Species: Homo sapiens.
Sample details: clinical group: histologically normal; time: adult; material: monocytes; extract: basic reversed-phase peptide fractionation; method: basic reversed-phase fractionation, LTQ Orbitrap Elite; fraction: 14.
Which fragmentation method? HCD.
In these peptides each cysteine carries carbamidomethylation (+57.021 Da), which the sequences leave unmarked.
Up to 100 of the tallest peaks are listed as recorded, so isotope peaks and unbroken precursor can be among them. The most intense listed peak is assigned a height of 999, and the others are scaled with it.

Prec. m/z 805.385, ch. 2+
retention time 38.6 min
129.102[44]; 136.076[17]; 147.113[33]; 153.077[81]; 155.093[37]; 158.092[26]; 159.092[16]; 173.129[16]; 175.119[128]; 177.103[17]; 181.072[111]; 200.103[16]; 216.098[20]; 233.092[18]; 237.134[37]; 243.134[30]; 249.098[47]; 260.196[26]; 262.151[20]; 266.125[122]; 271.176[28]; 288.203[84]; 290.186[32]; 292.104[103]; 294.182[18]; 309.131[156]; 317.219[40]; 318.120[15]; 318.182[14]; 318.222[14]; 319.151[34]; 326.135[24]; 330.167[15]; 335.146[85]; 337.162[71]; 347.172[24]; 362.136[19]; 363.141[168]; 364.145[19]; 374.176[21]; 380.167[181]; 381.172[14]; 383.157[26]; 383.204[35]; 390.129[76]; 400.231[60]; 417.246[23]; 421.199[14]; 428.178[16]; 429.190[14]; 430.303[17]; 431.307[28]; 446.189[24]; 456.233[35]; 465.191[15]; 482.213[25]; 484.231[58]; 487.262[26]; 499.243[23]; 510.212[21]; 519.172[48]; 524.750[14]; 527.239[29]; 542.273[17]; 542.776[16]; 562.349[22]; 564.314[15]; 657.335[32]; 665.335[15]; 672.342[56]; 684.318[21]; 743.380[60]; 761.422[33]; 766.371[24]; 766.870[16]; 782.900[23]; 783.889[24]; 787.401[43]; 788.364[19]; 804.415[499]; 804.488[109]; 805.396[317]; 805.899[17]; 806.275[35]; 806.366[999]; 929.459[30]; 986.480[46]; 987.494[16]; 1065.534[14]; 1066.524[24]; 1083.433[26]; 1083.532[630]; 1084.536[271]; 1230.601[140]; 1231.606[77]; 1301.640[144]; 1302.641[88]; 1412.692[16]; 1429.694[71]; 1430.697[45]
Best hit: [Carbamyl]-HQAFPGWAGQSPGAR (99%)
Formula: C71H100N24O20
Calculated monoisotopic mass: 1608.7546 Da
Intensity explained: 44%
Protein match: Aldehyde dehydrogenase family 16 member A1 (ALDH16A1, Q8IZ83)
Location: 574-588
Observed mass: 1608.755 Da
Residues the ladder does not order: G9-Q10, P12-A14
Marked peaks:
153.077: a1+
158.092: y1-NH3+
159.092: imm(W)
175.119: y1+
181.072: b1+
200.103: internal QA
216.098: internal QS
292.104: b2-NH3+
309.131: b2+
347.172: internal QAF
363.141: b3-NH3+
364.145: b3-NH3+ isotope
380.167: b3+
381.172: b3+ isotope
383.204: y4-NH3+
400.231: y4+
487.262: y5+
499.243: a4+
510.212: b4-NH3+
527.239: b4+
542.273: y11++
542.776: y11++ isotope
672.342: y7+
743.380: y8+
929.459: y9+
986.480: y10+
1083.532: y11+
1084.536: y11+ isotope
1230.601: y12+
1231.606: y12+ isotope
1301.640: y13+
1302.641: y13+ isotope
1429.694: y14+
1430.697: y14+ isotope